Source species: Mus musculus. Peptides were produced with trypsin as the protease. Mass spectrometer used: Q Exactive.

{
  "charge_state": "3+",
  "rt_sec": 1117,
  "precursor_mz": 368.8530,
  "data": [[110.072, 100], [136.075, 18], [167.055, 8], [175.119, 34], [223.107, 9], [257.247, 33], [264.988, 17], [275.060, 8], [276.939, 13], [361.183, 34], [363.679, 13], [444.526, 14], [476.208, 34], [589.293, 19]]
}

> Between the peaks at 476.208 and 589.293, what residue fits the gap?
The gap comes to 113.085. The residue that fits is leucine or isoleucine (L/I), residue mass 113.084.

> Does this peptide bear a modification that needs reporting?
No.

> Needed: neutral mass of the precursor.
By the relation M = (m/z − 1.00728) × 3, M is 1103.537 Da.

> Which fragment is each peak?
y1 at 175.119, y3 at 361.183, y4 at 476.208, y5 at 589.293, y6 2+ at 363.679, immonium H at 110.072, immonium Y at 136.075

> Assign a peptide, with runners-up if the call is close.
KSYHIDADR (0.99)

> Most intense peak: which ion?
The signal at m/z 110.072 corresponds to immonium H, namely the immonium ion of histidine.

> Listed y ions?
y1, y3, y4, y5 and y6.